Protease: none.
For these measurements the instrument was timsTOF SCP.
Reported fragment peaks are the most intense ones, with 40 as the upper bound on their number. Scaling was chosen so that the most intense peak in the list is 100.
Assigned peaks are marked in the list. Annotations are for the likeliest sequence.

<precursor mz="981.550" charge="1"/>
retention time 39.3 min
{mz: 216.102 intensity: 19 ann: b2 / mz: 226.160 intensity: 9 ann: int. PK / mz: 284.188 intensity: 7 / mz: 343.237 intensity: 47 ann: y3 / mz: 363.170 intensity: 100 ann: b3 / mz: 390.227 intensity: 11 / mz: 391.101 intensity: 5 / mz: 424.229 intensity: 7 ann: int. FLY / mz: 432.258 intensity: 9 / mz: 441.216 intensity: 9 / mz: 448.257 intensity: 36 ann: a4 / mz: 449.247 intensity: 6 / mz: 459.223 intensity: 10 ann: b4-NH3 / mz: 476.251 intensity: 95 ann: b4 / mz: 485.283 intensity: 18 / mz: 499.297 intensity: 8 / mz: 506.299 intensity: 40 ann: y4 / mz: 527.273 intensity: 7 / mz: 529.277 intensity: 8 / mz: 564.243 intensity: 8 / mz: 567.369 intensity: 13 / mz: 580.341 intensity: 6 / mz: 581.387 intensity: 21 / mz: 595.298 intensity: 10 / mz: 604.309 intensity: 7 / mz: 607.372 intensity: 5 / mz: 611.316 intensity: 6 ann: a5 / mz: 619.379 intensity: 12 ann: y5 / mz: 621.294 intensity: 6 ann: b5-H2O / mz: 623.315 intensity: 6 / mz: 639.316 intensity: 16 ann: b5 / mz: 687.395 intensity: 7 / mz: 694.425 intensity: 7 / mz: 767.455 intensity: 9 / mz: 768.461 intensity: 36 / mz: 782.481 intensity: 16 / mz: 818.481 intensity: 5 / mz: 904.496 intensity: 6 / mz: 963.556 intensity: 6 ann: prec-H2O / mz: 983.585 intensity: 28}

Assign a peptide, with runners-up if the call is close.
SQFLYPKV, probability 99%

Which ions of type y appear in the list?
y3, y4 and y5.